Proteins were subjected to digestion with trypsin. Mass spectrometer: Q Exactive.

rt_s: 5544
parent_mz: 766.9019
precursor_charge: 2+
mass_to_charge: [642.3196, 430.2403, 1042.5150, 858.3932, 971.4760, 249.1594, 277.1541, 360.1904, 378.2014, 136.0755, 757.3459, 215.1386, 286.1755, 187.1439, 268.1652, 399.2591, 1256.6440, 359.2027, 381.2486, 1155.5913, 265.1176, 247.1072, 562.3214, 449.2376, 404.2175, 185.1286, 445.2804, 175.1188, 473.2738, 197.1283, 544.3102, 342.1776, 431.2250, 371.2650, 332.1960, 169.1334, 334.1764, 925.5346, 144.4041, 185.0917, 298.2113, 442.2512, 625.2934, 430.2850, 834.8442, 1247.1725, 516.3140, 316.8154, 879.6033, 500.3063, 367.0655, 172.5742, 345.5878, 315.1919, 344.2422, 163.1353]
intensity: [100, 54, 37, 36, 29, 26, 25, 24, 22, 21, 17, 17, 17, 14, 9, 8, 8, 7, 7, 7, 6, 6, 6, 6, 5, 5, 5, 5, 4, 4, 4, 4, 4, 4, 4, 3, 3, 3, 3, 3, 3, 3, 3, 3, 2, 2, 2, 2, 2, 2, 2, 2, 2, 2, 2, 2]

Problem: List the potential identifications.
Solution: LYTLALTDPDAPSR
ID confidence: 99%
Other possibilities: -

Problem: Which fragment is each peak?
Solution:
Y immonium 136.0755
y1 175.1188
internal PS 185.0917
internal LA 185.1286
internal TL-CO 187.1439
internal TL-H2O 197.1283
internal TL 215.1386
internal YT-H2O 247.1072
a2 249.1594
internal YT 265.1176
internal TLA-H2O 268.1652
b2 277.1541
internal TLA 286.1755
internal LAL 298.2113
y3-NH3 342.1776
y3 359.2027
b3-H2O 360.1904
b3 378.2014
internal TLAL 399.2591
y4 430.2403
internal YTLA 449.2376
b4-H2O 473.2738
b5-H2O 544.3102
b5 562.3214
y6-NH3 625.2934
y6 642.3196
y7 757.3459
y8 858.3932
y9 971.4760
y10 1042.5150
y11 1155.5913
y12 1256.6440

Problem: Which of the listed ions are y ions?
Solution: y1, y3, y4, y6, y7, y8, y9, y10, y11 and y12.

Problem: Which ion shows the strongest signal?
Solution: The peak at m/z 642.3196 is assigned to y6, which represents the last 6 residues (PDAPSR), charge 1+.